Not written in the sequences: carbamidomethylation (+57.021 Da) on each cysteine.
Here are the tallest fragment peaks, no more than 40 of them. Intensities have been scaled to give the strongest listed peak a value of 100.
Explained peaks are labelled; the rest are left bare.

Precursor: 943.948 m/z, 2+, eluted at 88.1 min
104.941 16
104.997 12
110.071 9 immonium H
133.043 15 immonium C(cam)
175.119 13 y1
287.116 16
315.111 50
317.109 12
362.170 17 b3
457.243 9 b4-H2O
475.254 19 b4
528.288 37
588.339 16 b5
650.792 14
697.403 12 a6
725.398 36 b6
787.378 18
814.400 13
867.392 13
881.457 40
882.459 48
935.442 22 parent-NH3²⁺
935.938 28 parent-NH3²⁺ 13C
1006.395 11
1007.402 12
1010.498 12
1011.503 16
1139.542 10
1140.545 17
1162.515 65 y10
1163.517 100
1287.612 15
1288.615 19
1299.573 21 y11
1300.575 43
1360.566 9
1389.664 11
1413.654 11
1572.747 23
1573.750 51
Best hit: PYTLLHPNSEEGLTCR
Certainty: likely
Measured neutral mass: 1885.881 Da

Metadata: Conditions of this sample: material: tempeh; extract: SDS lysate, S-Trap tryptic peptides. The proteins had been digested by trypsin. These are HCD spectra acquired on Orbitrap Exploris 480.